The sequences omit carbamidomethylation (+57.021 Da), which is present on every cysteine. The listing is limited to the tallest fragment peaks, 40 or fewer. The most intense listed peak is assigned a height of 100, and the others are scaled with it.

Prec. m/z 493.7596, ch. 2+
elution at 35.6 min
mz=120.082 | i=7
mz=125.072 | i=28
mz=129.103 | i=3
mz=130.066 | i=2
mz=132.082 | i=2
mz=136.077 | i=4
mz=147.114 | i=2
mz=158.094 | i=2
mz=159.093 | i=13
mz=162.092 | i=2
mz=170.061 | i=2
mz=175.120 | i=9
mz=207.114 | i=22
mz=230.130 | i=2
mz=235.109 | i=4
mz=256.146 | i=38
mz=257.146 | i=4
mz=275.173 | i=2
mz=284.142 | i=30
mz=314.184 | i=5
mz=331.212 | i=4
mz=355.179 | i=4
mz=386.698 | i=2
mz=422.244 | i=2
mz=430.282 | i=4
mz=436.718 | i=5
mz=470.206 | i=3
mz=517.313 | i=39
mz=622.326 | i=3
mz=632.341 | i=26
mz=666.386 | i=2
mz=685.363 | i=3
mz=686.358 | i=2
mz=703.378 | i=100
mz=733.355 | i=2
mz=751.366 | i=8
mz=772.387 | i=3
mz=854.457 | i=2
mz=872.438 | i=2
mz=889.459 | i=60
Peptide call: PWADSVGVR
ID confidence: confident
Molecular formula: C44H67N13O13
Calculated mass: 985.4981 Da
Share of listed intensity explained: 76%
Order not shown by the fragments: G7-V8
Assigned peaks: 158.094 is y1-NH3; 159.093 is immonium W; 175.120 is y1; 256.146 is a2; 284.142 is b2; 314.184 is y3-NH3; 331.212 is y3; 355.179 is b3; 430.282 is y4; 436.718 is y8-NH3^2+; 470.206 is b4; 517.313 is y5; 632.341 is y6; 685.363 is y7-H2O; 686.358 is y7-NH3; 703.378 is y7; 872.438 is y8-NH3; 889.459 is y8

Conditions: Sample species: Homo sapiens. Fragmentation by HCD.